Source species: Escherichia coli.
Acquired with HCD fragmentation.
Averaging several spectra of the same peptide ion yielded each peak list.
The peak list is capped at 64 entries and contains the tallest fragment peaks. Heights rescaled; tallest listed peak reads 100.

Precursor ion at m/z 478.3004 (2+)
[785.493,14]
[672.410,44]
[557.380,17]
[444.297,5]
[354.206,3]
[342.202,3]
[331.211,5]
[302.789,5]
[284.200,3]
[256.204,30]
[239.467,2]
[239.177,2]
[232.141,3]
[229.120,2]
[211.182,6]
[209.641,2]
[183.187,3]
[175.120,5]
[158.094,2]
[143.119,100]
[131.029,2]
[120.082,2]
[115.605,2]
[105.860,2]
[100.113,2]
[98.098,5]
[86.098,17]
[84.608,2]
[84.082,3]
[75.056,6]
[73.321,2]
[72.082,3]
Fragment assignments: 72.08 = immonium V | 86.10 = immonium L/I | 143.12 = a1 | 158.09 = y1-NH3 | 175.12 = y1 | 229.12 = ID internal | 232.14 = y2 | 256.20 = a2 | 284.20 = b2 | 331.21 = y3 | 342.20 = IDL internal | 444.30 = y4 | 557.38 = y5 | 672.41 = y6 | 785.49 = y7
Best match: [Carbamidomethyl]-IIDLLVGR
Chance of being right: 99%
Calculated monoisotopic mass: 954.5862 Da
Explained intensity: 83%
Bonds covered: 7 of 7
Protein: Protein/nucleic acid deglycase 3 (yajL, Q46948)
Location: 168-175